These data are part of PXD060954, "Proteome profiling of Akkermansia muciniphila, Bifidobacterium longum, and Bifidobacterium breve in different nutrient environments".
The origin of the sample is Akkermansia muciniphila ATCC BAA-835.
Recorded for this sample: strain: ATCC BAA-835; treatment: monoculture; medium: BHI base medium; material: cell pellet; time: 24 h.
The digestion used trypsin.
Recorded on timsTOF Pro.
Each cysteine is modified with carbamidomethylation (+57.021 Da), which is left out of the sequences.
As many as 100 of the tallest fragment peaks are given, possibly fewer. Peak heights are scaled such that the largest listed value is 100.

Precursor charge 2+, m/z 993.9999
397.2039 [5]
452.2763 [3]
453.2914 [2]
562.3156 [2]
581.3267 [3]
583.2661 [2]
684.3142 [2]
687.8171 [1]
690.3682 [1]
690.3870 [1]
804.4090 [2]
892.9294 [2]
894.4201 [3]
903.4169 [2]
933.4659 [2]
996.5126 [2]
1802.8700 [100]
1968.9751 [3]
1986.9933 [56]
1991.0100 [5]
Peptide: AIPGIEGETSVENQGSSLAK, fairly high
PTMs: none; Chemical formula: C83H139N23O33; Calculated mass: 1985.9906 Da; Precursor mass error: -2.7 ppm; Share of listed intensity explained: 89%; Bonds covered: 6 of 19; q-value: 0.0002; Taxon: Akkermansia muciniphila; Observed mass: 1985.985 Da; Peptide ends: one end was not made by the enzyme
Labelled peaks:
* 397.2039 = internal PGIE
* 562.3156 = y6
* 581.3267 = b6
* 583.2661 = internal PGIEGE
* 690.3870 = y7
* 804.4090 = y8
* 892.9294 = y18-18^2+
* 933.4659 = y9
* 1802.8700 = y18
* 1986.9933 = precursor